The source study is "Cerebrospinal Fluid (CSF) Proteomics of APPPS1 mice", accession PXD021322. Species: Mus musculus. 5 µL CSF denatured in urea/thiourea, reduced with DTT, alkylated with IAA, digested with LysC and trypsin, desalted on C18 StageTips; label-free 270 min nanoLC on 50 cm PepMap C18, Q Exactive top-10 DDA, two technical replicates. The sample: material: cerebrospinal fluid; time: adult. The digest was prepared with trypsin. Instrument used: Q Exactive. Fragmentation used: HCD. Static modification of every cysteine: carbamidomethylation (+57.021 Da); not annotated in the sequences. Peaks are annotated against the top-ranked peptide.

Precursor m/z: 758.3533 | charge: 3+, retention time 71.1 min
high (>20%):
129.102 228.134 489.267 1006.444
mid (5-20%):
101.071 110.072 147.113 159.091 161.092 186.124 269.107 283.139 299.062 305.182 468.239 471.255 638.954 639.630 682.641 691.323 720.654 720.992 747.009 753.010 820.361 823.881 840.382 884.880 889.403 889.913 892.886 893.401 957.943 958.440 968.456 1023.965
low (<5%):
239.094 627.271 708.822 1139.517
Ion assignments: Imm-Q (101.071), Imm-H (110.072), y1-H2O (129.102), y1 (147.113), Imm-W (159.091), int. GK (186.124), b2 (228.134), int. MH (269.107), y3 (305.182), y5-H2O (471.255), y5 (489.267), b5 (627.271), y18+++ (682.641), y7 (691.323), y13-NH3++ (708.822), y19+++ (720.654), y19+++ iso1 (720.992), y8 (820.361), y15++ (823.881), b7 (840.382), y16++ (889.403), y16++ iso1 (889.913), b15++ (892.886), y17++ (957.943), b8 (968.456), y9 (1006.444), b10 (1139.517)
Best match: LNMHMNVQNGKWESDPSGTK (prob. 0.99)
PTMs: none; Calculated monoisotopic mass: 2272.0365 Da; Matched intensity: 80%; Bond coverage: 14 of 19; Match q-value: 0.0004; Source protein: Amyloid-beta precursor protein (App, P12023); Taxon: Mus musculus; Observed mass: 2272.038 Da; Residues the ladder does not order: N6-V7, N9-G10, S14-D15, P16-S17, G18-T19